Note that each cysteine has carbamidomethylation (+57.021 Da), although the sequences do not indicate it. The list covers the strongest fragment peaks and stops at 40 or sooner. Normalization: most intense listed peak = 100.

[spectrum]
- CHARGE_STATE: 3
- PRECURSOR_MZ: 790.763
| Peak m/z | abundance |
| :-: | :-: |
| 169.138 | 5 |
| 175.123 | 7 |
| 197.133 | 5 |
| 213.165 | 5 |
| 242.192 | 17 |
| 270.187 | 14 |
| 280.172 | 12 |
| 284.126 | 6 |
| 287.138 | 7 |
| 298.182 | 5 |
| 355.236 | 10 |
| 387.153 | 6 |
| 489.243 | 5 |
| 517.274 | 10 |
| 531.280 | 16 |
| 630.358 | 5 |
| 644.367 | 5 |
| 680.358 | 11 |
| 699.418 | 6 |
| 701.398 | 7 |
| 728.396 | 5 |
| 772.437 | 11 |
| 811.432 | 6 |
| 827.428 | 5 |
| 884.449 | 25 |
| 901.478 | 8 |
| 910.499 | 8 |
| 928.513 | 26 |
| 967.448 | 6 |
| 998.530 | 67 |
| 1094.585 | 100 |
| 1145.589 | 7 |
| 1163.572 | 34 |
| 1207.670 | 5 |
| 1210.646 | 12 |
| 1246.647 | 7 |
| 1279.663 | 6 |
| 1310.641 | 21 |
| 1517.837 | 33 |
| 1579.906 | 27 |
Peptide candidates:
  KGDNLTVTVPVTFPEAALGGEVR 90%
Monoisotopic mass: 2369.2591 Da
Intensity explained: 35%
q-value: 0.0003
Measured neutral mass: 2369.267 Da
Peak assignments: [(284.13, "b3-NH3"), (517.27, "y5"), (630.36, "y6"), (701.40, "y7"), (728.40, "b7"), (772.44, "y8"), (811.43, "b8-H2O"), (884.45, "y9-NH3"), (901.48, "y9"), (910.50, "b9-H2O"), (928.51, "b9"), (998.53, "y10"), (1145.59, "y11"), (1207.67, "b12-H2O"), (1246.65, "y12")]

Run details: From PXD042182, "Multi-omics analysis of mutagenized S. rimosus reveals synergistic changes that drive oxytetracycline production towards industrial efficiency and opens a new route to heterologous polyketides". Species sampled: Streptomyces rimosus subsp. rimosus. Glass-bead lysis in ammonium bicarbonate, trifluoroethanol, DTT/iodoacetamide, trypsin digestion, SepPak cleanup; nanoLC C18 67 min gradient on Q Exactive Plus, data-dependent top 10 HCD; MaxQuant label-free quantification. Recorded for this sample: material: cells. Protein digestion was performed with trypsin. Peaks come from MaxQuant's processed lists, in which most multiply charged fragments are given as 1+.